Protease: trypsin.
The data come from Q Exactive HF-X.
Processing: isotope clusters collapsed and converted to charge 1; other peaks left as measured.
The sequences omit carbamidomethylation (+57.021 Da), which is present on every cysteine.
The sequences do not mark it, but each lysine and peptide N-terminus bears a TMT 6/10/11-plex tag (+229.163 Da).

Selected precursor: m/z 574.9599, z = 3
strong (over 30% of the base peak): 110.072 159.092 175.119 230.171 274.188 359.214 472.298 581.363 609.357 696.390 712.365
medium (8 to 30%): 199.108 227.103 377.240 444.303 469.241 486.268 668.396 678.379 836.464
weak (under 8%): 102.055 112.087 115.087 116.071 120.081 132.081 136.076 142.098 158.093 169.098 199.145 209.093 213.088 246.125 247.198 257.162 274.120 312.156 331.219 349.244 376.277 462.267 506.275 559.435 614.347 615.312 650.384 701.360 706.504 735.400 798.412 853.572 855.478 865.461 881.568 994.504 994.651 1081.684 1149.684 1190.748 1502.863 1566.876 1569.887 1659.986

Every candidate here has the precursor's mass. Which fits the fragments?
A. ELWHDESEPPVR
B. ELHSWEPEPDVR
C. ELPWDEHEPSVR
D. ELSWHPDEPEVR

Option B, ELHSWEPEPDVR.

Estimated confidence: almost certain
Peak assignments: 274.188 = y2, 609.357 = b3, 110.072 = imm. H, 472.298 = b2, 581.363 = a3, 230.171 = intact tag, 696.390 = b4, 359.214 = b1, 175.119 = y1, 159.092 = imm. W, 712.365 = y6, 486.268 = y4, 678.379 = b4-H2O, 668.396 = a4, 199.108 = internal-EP-CO, 227.103 = internal-EP, 444.303 = a2, 469.241 = y4-NH3, 213.088 = internal-PD, 246.125 = internal-SW-CO, 158.093 = y1-NH3, 257.162 = y2-NH3, 331.219 = a1, 274.120 = internal-SW, 102.055 = imm. E, 312.156 = internal-PDV, 209.093 = internal-EP-H2O, 615.312 = y5, 112.087 = imm. R-NH3